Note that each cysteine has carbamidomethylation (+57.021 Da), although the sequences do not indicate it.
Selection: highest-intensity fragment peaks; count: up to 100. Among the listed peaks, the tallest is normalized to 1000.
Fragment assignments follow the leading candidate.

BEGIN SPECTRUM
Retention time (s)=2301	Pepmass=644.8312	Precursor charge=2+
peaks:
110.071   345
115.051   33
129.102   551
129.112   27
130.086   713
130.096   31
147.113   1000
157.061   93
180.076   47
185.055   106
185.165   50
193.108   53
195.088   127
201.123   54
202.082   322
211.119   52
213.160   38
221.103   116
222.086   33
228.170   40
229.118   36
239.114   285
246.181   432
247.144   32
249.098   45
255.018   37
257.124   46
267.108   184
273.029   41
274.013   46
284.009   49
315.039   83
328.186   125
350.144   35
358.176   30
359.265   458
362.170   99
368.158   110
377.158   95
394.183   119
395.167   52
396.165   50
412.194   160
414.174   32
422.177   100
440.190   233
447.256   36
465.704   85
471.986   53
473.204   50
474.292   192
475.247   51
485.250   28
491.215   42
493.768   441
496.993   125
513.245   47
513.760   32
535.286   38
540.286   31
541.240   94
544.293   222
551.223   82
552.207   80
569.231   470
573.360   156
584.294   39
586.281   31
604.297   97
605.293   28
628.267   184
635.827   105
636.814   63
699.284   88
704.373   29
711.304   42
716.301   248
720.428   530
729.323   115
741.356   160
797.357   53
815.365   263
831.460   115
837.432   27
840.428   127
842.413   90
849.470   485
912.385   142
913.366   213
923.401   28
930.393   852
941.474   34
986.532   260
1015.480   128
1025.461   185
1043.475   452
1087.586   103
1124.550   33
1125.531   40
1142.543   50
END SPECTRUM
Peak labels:
147.113 → y1
246.181 → y2
359.265 → y3
474.292 → y4
573.360 → y5
720.428 → y6
849.470 → y7
986.532 → y8
493.768 → y8(2+)
1087.586 → y9
544.293 → y9(2+)
202.082 → b2
440.190 → b4
569.231 → b5
716.301 → b6
815.365 → b7
930.393 → b8
465.704 → b8(2+)
1043.475 → b9
1142.543 → b10
129.102 → y1-H2O
130.086 → y1-NH3
228.170 → y2-H2O
831.460 → y7-H2O
485.250 → y8-NH3(2+)
535.286 → y9-H2O(2+)
185.055 → b2-NH3
422.177 → b4-H2O
551.223 → b5-H2O
552.207 → b5-NH3
797.357 → b7-H2O
912.385 → b8-H2O
913.366 → b8-NH3
1025.461 → b9-H2O
412.194 → a4
541.240 → a5
1015.480 → a9
635.827 → p-H2O(2+)
185.165 → internal-LV-CO
201.123 → internal-N(+0.98)L-CO
211.119 → internal-TH-CO
213.160 → internal-LV
221.103 → internal-TH-H2O
229.118 → internal-N(+0.98)L
239.114 → internal-TH
247.144 → internal-FV
249.098 → internal-HE-H2O
267.108 → internal-HE
328.186 → internal-VN(+0.98)L
350.144 → internal-THE-H2O
362.170 → internal-FVN(+0.98)
368.158 → internal-THE
396.165 → internal-HEF-H2O
414.174 → internal-HEF
491.215 → internal-EFVN(+0.98)
513.245 → internal-HEFV
110.071 → imm H
Candidate: SNTHEFVN(+0.98)LVK, probability 0.99
Mods: deamidation on N8; Molecular formula: C57H89N15O19; Error: +1.5 ppm; Bond coverage: 9 of 10; From protein: Vacuolar protein sorting-associated protein 26A (VPS26A, O75436); Protein positions: 83-93; Precursor neutral mass: 1287.648 Da; Order not fixed by the main ion series: S1-N2

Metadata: The sample was prepared from Homo sapiens. The proteins were cleaved with trypsin. Fragmentation type: HCD.